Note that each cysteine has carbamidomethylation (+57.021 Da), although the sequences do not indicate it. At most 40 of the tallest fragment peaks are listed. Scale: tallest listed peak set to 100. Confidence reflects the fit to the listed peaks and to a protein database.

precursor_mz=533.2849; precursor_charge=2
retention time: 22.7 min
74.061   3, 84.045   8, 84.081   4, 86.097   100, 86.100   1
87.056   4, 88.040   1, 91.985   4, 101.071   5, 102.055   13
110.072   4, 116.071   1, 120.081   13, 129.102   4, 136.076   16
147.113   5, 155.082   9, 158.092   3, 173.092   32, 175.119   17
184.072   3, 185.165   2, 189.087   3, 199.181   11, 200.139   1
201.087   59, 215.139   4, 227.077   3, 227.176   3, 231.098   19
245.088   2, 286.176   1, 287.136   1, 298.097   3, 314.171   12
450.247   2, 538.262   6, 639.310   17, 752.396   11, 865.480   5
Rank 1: AEILTSFER (confidence 0.99)
Molecular formula: C47H76N12O16 | Monoisotopic mass: 1064.5502 Da | Intensity explained: 77% | From protein: Inorganic pyrophosphatase (ppa, A0A191W6H0) | Residues the ladder does not order: A1-E2, S6-E8
Fragment annotation: imm T (74.061), imm E-H2O (84.045), imm L/I (86.097), imm E (102.055), imm F (120.081), y1-NH3 (158.092), a2 (173.092), y1 (175.119), TS internal (189.087), IL-CO internal (199.181), b2 (201.087), LT internal (215.139), IL internal (227.176), a3 (286.176), y2-NH3 (287.136), b3 (314.171), y4 (538.262), y5 (639.310), y6 (752.396), y7 (865.480)

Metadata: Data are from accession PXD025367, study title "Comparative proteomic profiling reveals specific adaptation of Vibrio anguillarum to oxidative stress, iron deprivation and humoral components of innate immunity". Species of origin: Vibrio anguillarum. For digestion, trypsin was used. Instrument: Q Exactive; fragmentation: HCD.